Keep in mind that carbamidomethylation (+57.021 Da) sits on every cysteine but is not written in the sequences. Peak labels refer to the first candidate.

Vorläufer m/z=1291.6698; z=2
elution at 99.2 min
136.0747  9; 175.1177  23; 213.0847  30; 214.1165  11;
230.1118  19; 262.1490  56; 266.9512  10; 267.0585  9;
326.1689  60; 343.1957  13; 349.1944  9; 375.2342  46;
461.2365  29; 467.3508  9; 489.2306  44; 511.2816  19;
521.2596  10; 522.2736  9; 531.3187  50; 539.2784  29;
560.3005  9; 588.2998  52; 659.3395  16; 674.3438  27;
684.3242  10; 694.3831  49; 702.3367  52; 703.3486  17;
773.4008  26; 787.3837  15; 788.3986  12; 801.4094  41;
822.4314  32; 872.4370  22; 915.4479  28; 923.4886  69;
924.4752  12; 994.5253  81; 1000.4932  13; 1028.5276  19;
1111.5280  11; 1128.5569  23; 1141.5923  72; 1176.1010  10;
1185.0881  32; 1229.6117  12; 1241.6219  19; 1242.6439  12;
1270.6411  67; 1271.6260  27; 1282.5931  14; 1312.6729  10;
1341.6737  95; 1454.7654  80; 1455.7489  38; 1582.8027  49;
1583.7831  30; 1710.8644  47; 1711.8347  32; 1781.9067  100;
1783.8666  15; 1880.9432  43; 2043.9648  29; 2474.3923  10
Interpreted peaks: y(1) +R at 175.1177, y(2) +S at 262.1490, y(3) +I at 375.2342, y(5) +GV at 531.3187, y(6) +Y at 694.3831, y(7) +Q at 822.4314, y(8) +T at 923.4886, y(9) +A at 994.5253, y(10) +F at 1141.5923, y(11) +E at 1270.6411, y(12) +A at 1341.6737, y(13) +L at 1454.7654, y(14) +Q at 1582.8027, y(15) +Q at 1710.8644, y(16) +A at 1781.9067, y(17) +V at 1880.9432, y(21)++ at 1185.0881, b(3) +GGV at 214.1165, b(6) +PDL at 539.2784, b(7) +Y at 702.3367, b(8) +V at 801.4094, b(9) +A at 872.4370, b(10) +Q at 1000.4932, b(11) +Q at 1128.5569, b(12) +L at 1241.6219, b(13) +A at 1312.6729, y(21)-H2O++ at 1176.1010, b(6)-H2O at 521.2596, b(7)-H2O at 684.3242, b(11)-NH3 at 1111.5280, a(6) at 511.2816, a(7) at 674.3438, internal PD at 213.0847, internal TQ at 230.1118, internal PDL at 326.1689, internal LAEF at 461.2365, internal PDLY at 489.2306, internal PDLYV at 588.2998, internal PDLYVA at 659.3395, imm(Y) at 136.0747
Possible identities:
1) GGVPDLYVAQQLAEFATQYGVISR (confidence 99%)
Modifications: none; Theoretical neutral mass: 2581.3177 Da; Share of listed intensity explained: 79%; Bonds covered: 18 of 23; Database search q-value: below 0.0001; Source protein: NAD(P)-binding domain-containing protein (AXG93_960s1210, A0A176VIE5); Location: 217-240; Species: Marchantia polymorpha; Residues whose order the peaks leave open: G1-V3, P4-L6, G20-V21

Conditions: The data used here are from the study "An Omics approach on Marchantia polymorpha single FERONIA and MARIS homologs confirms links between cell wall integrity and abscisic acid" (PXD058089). The biological source of the sample is Marchantia polymorpha. Digestion enzyme: trypsin. The peptide ions were fragmented by HCD; the mass spectrometer was Q Exactive Plus.